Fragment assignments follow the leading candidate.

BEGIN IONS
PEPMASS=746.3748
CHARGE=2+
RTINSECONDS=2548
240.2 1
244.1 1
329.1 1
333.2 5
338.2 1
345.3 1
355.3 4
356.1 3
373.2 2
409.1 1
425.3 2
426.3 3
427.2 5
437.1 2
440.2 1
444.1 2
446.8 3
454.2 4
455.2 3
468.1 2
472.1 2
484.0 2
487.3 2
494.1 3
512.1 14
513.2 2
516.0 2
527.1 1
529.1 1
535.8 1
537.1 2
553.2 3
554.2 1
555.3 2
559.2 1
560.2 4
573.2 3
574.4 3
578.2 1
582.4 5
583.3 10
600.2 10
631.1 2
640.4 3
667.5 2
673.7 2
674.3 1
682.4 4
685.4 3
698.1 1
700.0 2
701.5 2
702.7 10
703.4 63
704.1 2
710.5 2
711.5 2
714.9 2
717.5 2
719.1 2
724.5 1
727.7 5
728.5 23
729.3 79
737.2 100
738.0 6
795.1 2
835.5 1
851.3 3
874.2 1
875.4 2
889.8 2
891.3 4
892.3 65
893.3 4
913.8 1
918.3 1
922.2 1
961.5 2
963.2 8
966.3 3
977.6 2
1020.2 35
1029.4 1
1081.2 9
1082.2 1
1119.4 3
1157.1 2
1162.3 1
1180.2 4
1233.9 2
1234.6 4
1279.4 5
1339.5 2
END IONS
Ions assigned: 737.2 [precursor-H2O++], 892.3 [y8+], 1020.2 [y10+], 512.1 [b5-NH3+], 600.2 [b6+], 583.3 [b6-NH3+], 963.2 [y9+], 454.2 [b4-H2O+], 560.2 [y11++], 893.3 [y8+ isotope], 1234.6 [y12+], 553.2 [y5+], 446.8 [y8++], 1119.4 [y11+], 1339.5 [b13+], 513.2 [b5-NH3+ isotope], 554.2 [y5+ isotope]
Peptide matches:
* QEDVGAPLEQSGQK(+6.02) (99%)
Modified residues: a heavy SILAC label on K14
Formula: C55[13C]6H100N18O25
Calculated mass: 1490.7308 Da
Share of listed intensity explained: 44%
Cleavages seen: 7 of 13
Source protein: Epidermal growth factor receptor kinase substrate 8-like protein 2 (Eps8l2, Q99K30)
Position in protein: 554-567
Organism: Mus musculus
Order not fixed by the main ion series: Q1-E2, P7-E9, Q10-Q13

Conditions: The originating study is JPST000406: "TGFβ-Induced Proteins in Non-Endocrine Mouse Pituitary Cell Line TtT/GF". Sample organism: Mus musculus. The study asks which proteins are induced by TGFβ in the mouse pituitary cell line TtT/GF, which has folliculostellate and pericyte-like properties. SILAC was used: vehicle-treated cells in light medium were mixed with heavy-labelled cells treated with TGFβ or with the TGFβ receptor I inhibitor SB431542, in three experiments, with fractionated samples measured twice. Conditions of this sample: strain: TtT/GF; material: cultured cells; silac mix: vehicle (light) and SB431542 TGFβ receptor I inhibitor (heavy); fraction: fraction 1. Proteins were proteolysed with trypsin. Mass spectrometer: LTQ Orbitrap. The fragment scans are low resolution (about ±0.5 m/z).